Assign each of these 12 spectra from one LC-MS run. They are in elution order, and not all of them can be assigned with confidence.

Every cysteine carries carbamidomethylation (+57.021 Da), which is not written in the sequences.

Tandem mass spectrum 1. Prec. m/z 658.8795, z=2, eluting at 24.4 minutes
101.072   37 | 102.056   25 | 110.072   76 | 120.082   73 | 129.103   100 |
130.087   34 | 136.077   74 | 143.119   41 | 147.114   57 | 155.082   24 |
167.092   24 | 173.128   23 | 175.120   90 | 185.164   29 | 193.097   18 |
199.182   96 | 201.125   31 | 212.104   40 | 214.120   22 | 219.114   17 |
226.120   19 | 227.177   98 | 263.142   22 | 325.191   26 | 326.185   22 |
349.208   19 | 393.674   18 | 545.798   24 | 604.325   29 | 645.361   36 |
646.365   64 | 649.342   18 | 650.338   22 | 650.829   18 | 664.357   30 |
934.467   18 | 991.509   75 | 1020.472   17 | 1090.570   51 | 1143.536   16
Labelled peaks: 147.114: y1, 349.208: y3, 664.357: y6, 934.467: y8, 991.509: y9, 1090.570: y10, 545.798: y10 2+, 227.177: b2, 129.103: y1-H2O, 130.087: y1-NH3, 199.182: a2
Best match: LLVGNK(fo)SDLTTK (0.85)
Mods: formylation on K6 | Molecular formula: C57H101N15O20 | Matched intensity: 38% | Neutral mass: 1315.744 Da

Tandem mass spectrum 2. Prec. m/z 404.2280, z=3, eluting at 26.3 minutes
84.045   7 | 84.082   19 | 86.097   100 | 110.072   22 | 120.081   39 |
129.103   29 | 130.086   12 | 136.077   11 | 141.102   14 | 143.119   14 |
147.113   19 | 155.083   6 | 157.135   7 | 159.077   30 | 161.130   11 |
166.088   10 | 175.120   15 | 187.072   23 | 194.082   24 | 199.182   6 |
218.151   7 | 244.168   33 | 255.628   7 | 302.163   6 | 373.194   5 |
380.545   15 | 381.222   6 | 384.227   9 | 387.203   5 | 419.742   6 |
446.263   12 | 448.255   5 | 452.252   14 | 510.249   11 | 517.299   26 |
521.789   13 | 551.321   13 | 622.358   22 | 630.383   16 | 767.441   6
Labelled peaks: none
Best match: no peptide assigned
Neutral mass: 1209.662 Da

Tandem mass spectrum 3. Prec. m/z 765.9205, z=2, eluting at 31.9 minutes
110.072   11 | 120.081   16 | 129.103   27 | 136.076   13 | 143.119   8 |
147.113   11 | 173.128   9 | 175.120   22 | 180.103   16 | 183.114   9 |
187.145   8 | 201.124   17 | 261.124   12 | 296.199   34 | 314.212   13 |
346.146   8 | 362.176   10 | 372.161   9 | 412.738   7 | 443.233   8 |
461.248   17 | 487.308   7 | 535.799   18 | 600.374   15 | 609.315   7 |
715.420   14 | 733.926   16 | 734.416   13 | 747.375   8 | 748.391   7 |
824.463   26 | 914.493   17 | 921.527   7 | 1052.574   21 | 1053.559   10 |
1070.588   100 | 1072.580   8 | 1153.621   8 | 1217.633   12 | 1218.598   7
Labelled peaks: 175.120: y1, 201.124: b2, 914.493: b8, 183.114: b2-H2O, 173.128: a2
Best match: LSK(fo)M(ox)LSLPEELAR (0.35)
Neutral mass: 1529.826 Da

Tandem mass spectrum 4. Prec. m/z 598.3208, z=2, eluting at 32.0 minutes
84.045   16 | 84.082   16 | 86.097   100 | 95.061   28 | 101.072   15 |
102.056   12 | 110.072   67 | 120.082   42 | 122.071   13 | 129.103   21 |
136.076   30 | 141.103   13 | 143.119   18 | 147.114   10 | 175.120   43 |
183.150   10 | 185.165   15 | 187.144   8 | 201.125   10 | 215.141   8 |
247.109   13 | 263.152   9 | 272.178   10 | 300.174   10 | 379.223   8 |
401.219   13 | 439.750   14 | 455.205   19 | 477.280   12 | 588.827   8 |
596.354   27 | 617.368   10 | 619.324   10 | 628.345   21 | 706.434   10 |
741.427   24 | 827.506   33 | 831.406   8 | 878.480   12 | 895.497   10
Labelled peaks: 175.120: y1, 401.219: y3, 628.345: y5, 741.427: y6, 878.480: y7, 439.750: y7 2+, 247.109: b2, 455.205: b4, 84.045: imm(E-H2O), 86.097: imm(L/I), 101.072: imm(Q), 102.056: imm(E), 110.072: imm(H), 120.082: imm(F)
Best match: (fo)-AFAHLQVPER (0.85)
Mods: formylation on the N-terminus | Molecular formula: C54H82N16O15 | Matched intensity: 53% | From protein: Basement membrane-specific heparan sulfate proteoglycan core protein (HSPG2, P98160) | Neutral mass: 1194.627 Da

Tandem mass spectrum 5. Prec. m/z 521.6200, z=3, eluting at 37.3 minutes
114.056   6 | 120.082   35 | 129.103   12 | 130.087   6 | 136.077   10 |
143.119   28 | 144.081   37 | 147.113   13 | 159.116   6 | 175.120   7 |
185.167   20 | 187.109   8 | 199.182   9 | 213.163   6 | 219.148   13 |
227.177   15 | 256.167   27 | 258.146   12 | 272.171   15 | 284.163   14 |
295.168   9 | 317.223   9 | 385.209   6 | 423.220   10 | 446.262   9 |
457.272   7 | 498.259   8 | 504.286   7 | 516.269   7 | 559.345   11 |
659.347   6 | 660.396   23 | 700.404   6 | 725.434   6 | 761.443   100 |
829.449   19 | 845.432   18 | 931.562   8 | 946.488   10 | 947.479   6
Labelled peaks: 175.120: y1, 272.171: y2, 845.432: y7, 423.220: y7 2+, 946.488: y8, 504.286: b5, 700.404: b7-H2O, 516.269: b10-H2O 2+, 219.148: a2, 258.146: int SVA, 120.082: imm(F)
Best match: VFSVAITPD(-h2o)HLEPR (0.25) or VFSVAITPDHLE(-h2o)PR (0.10)
Positional isomers that this scan does not fully resolve.
Neutral mass: 1561.838 Da

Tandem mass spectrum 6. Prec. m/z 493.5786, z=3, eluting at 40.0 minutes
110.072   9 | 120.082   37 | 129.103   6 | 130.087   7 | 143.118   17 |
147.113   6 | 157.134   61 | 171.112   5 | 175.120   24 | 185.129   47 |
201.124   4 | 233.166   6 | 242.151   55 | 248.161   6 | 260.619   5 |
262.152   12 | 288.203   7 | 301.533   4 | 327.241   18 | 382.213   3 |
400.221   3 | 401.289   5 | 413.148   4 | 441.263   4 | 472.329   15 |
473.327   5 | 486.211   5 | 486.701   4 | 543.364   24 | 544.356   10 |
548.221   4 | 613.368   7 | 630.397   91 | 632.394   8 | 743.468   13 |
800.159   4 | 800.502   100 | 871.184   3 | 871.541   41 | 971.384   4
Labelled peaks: none
Best match: no confident match
Neutral mass: 1477.714 Da

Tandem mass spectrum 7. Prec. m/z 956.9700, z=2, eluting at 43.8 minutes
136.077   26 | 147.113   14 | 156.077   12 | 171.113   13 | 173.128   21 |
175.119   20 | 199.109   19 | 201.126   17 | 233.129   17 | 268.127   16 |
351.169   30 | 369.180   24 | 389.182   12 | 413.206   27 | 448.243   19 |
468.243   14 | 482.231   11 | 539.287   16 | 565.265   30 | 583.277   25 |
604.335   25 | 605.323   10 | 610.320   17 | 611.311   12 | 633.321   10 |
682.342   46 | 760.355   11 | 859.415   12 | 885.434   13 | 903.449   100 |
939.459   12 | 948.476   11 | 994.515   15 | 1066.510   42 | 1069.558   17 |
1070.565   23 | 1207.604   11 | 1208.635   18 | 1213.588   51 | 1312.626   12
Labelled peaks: 147.113: y1, 448.243: y4, 604.335: y6, 903.449: y9, 1066.510: y10, 1213.588: y11, 413.206: b4, 885.434: y9-H2O, 482.231: b5-H2O, 583.277: b6-H2O, 682.342: b7-H2O, 171.113: int VA, 173.128: int TV-CO, 199.109: int PT, 201.126: int TV, 136.077: imm(Y)
Best match: (fo)-SVPTSTVFYPSDGVATEK (0.40)
Neutral mass: 1911.925 Da

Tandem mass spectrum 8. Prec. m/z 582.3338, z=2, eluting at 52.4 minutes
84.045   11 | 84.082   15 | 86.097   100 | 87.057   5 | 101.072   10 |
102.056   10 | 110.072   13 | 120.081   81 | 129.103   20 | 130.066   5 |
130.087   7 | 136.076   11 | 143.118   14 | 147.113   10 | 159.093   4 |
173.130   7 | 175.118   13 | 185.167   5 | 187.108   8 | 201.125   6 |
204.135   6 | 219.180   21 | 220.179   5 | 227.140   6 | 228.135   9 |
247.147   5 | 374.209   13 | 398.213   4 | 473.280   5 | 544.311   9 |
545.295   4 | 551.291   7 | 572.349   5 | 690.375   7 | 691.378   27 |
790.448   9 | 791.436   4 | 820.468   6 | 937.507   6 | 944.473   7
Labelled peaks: 147.113: y1, 544.311: y5, 691.378: y6, 790.448: y7, 227.140: b2, 374.209: b3, 473.280: b4, 129.103: y1-H2O, 130.087: y1-NH3, 84.082: imm(K-NH3), 120.081: imm(F)
Best match: (fo)-VVFVFGPDKK (0.90)
Mods: formylation on the N-terminus | Molecular formula: C57H86N12O14 | Matched intensity: 39% | From protein: Peroxiredoxin-6 (PRDX6, P30041) | Neutral mass: 1162.653 Da

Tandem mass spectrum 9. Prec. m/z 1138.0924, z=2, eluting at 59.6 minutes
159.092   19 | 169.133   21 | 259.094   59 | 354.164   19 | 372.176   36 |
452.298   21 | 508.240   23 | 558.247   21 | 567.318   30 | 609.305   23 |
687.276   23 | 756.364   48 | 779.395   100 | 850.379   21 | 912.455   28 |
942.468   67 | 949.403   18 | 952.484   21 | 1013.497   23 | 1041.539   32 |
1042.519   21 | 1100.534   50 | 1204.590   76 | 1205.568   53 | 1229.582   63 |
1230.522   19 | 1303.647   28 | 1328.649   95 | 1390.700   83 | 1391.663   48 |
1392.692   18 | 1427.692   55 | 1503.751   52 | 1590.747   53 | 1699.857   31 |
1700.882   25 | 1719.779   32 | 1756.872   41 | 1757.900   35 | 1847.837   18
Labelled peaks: none
Best match: no confident match
Neutral mass: 2274.170 Da

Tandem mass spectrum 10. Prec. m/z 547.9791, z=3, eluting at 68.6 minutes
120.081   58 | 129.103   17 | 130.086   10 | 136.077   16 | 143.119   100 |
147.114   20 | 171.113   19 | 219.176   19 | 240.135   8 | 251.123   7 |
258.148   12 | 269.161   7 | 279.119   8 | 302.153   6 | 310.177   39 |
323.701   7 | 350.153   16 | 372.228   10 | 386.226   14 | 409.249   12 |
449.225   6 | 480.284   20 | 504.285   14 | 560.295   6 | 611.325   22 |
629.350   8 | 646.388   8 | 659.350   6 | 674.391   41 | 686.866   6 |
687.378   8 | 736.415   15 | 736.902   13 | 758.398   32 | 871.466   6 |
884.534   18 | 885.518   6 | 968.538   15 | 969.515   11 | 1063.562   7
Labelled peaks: 147.114: y1, 310.177: y2, 409.249: y3, 480.284: y4, 611.325: y5, 758.398: y6, 871.466: y7, 968.538: y8, 629.350: y10 2+, 686.866: y11 2+, 736.415: y12 2+, 171.113: b2, 674.391: b6, 386.226: b7 2+, 884.534: b8, 129.103: y1-H2O, 130.086: y1-NH3, 143.119: a2, 251.123: int FM-CO, 258.148: int DK(me), 279.119: int FM, 302.153: int MAV, 350.153: int FMA, 449.225: int FMAV, 504.285: int VDK(me)F, 560.295: int PLFMA, 120.081: imm(F), 136.077: imm(Y)
Best match: GLVDK(me)FPLFMAVYK (0.80) or GLVD(me)KFPLFMAVYK (0.10)
Positional isomers that this scan does not fully resolve.
From protein: Glycerol-3-phosphate dehydrogenase [NAD(+)], cytoplasmic (GPD1, P21695) | Neutral mass: 1640.915 Da

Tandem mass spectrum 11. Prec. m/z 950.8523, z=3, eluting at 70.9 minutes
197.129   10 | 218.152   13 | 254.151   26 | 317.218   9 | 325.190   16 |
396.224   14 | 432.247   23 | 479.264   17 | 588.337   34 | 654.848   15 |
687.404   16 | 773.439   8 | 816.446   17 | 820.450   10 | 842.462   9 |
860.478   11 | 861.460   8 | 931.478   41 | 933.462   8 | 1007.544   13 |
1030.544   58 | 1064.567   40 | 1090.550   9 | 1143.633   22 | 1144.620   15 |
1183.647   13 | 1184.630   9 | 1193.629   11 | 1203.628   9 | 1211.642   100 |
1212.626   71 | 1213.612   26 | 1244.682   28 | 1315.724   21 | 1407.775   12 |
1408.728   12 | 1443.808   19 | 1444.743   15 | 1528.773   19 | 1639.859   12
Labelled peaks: 218.152: y2, 317.218: y3, 432.247: y4, 588.337: y6, 687.404: y7, 816.446: y8, 931.478: y9, 1030.544: y10, 1143.633: y11, 1244.682: y12, 1315.724: y13, 820.450: y17 2+, 773.439: b7, 860.478: b8, 1007.544: b9, 1064.567: b10, 1211.642: b11, 654.848: b12 2+, 1407.775: b13, 842.462: b8-H2O, 1193.629: b11-H2O, 1183.647: a11, 197.129: int PV, 254.151: int PVG, 325.190: int PVGA, 396.224: int PVGAA
Best match: K(me)LDSLTTSFGFPVGAATLVDEVGVDVAK (0.65) or KLD(me)SLTTSFGFPVGAATLVDEVGVDVAK (0.20)
Positional isomers that this scan does not fully resolve.
From protein: Trifunctional enzyme subunit alpha, mitochondrial (HADHA, P40939) | Neutral mass: 2849.535 Da

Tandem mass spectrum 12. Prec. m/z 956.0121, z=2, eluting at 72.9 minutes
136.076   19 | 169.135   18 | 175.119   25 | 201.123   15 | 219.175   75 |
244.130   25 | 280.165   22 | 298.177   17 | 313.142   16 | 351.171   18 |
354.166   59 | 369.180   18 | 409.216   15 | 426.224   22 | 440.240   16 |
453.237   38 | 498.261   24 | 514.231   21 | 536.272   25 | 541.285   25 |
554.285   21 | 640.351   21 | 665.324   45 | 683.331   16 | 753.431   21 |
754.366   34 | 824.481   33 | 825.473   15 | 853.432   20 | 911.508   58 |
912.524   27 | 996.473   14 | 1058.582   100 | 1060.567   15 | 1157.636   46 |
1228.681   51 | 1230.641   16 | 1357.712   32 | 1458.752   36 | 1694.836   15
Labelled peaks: 175.119: y1, 440.240: y4, 541.285: y5, 640.351: y6, 753.431: y7, 824.481: y8, 911.508: y9, 1058.582: y10, 1157.636: y11, 1228.681: y12, 1357.712: y13, 1458.752: y14, 354.166: b3, 453.237: b4, 554.285: b5, 683.331: b6, 754.366: b7, 853.432: b8, 536.272: b5-H2O, 665.324: b6-H2O, 201.123: int VT, 280.165: int PVT-H2O, 298.177: int PVT
Best match: (fo)-DLPVTEAVFSALVTGHAR (0.90)
Mods: formylation on the N-terminus | Molecular formula: C85H135N23O27 | Matched intensity: 68% | From protein: Leucine-rich PPR motif-containing protein, mitochondrial (LRPPRC, P42704) | Neutral mass: 1910.010 Da

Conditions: The sample under study is from Homo sapiens. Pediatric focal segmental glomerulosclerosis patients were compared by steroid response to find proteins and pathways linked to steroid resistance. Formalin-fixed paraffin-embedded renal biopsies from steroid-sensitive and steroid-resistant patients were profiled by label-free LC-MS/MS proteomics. The proteins underwent trypsin digestion. Fragmentation was carried out by HCD, with Q Exactive HF as the instrument.